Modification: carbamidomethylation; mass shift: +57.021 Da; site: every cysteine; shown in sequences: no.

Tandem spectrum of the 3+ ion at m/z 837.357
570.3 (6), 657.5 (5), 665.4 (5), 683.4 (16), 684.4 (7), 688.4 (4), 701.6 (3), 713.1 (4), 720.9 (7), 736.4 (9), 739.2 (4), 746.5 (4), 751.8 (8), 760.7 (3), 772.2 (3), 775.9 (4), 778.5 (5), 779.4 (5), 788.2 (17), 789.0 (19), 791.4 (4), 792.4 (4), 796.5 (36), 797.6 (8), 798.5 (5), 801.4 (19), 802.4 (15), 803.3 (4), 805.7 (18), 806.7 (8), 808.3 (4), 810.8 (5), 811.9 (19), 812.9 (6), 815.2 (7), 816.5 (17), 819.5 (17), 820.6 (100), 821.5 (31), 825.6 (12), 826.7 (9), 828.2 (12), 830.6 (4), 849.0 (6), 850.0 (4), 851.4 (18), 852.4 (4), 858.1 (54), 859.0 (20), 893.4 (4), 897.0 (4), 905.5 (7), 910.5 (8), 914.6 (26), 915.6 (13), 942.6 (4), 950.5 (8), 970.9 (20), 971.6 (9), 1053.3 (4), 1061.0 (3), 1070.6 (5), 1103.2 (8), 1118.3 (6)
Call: EEPDVIINCGAM[Oxidation]TNVDGCETNR
ID confidence: 90%
Modifications: oxidation on M12; Chemical formula: C98H160N30O41S3; Matched intensity: 32%; Bond coverage: 8 of 21; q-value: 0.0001; Order not fixed by the main ion series: E1-V5, G10-N14, G17-R22
Peak assignments:
736.4	y6
851.4	y7
950.5	y8
720.9	y13²⁺
858.1	y15²⁺
914.6	y16²⁺
970.9	y17²⁺
570.3	b5
683.4	b6
796.5	b7
910.5	b8
1070.6	b9
778.5	b7-H2O
684.4	b6 13C
797.6	b7 13C
852.4	y7 13C

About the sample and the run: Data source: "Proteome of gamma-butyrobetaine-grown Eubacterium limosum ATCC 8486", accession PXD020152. Sample species: Eubacterium limosum. Sample conditions: strain: ATCC 8486; genome: CP019962.1; material: cells; treatment: gamma-butyrobetaine as growth substrate; dose: 50 mM; medium: defined anaerobic low salt medium. Cleaved with trypsin. MS used: Orbitrap Fusion. Expect fragment mass errors of up to 0.5 m/z.